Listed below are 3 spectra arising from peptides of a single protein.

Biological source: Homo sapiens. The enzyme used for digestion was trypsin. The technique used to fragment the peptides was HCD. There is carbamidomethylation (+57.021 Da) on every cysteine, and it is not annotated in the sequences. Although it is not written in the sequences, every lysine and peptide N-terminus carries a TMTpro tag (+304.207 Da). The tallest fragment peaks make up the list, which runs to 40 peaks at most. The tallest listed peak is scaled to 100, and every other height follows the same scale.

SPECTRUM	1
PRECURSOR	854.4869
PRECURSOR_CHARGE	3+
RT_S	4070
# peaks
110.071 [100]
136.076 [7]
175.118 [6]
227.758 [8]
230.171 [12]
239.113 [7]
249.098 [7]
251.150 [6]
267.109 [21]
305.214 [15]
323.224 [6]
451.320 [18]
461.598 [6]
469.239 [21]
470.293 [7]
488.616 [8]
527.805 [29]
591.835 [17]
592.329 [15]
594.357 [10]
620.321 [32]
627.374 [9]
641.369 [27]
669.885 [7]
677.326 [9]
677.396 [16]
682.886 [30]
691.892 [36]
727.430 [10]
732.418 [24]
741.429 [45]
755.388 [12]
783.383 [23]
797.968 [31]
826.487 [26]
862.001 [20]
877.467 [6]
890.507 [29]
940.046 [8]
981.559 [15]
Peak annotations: 110.071 = Imm-H; 239.113 = internal-HE-CO; 249.098 = internal-HE-H2O; 251.150 = internal-LH; 267.109 = internal-HE; 305.214 = tag ion; 469.239 = y4; 470.293 = b3++; 527.805 = b4++; 591.835 = b5++; 641.369 = b6++; 682.886 = b7-H2O++; 691.892 = b7++; 732.418 = b8-H2O++; 741.429 = b8++; 797.968 = b9++; 826.487 = b10++; 862.001 = b11++; 890.507 = b12++; 940.046 = b13++; 981.559 = b14-H2O++
Putative IDs:
#1 SKDDQVTVIGAGVTLHEAL (0.99)

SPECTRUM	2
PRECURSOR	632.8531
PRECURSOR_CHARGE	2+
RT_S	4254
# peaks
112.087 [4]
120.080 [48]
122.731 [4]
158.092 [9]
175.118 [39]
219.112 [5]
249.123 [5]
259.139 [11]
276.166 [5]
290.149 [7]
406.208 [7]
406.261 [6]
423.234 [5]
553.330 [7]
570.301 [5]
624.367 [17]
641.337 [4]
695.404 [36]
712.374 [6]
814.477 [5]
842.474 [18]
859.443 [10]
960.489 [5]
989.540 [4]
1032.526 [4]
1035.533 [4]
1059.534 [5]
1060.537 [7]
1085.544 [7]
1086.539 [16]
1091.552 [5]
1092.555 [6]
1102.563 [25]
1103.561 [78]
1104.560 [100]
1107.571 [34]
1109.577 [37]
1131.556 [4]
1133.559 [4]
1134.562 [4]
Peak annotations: 112.087 = Imm-R-NH3; 120.080 = Imm-F; 158.092 = y1-NH3; 175.118 = y1; 259.139 = y2-NH3; 276.166 = y2; 290.149 = internal-FAA; 406.208 = y3-NH3; 406.261 = b1; 423.234 = y3; 553.330 = b2; 570.301 = y4; 624.367 = b3; 641.337 = y5; 695.404 = b4; 712.374 = y6; 814.477 = a5; 842.474 = b5; 859.443 = y7; 989.540 = b6
Putative IDs:
#1 TFAAFFTR (0.99)

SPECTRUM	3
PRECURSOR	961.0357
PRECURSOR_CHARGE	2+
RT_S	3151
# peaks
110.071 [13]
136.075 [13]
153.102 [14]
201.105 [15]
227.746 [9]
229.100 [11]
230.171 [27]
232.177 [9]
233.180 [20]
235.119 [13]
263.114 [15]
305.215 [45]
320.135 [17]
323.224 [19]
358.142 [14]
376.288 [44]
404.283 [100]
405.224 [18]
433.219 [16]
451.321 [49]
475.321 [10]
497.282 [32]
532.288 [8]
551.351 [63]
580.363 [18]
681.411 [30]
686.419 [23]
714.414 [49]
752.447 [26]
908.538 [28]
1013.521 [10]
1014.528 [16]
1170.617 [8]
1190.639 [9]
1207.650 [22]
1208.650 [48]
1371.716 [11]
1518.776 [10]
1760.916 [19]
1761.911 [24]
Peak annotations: 136.075 = Imm-Y; 305.215 = tag ion; 376.288 = a1; 404.283 = b1; 451.321 = y1; 551.351 = b2; 580.363 = y2; 681.411 = y3; 686.419 = a3; 714.414 = b3; 752.447 = y4; 908.538 = y6; 1013.521 = b6; 1207.650 = y9
Putative IDs:
#1 VFYPSDGVATEK (0.99)

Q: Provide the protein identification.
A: Transketolase (TKT, P29401).

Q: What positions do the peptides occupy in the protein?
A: TFAAFFTR (388-395), VFYPSDGVATEK (445-456), SKDDQVTVIGAGVTLHEAL (498-516).

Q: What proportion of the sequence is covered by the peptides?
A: Residues covered: 39; residues in the protein: 623; coverage: 6%.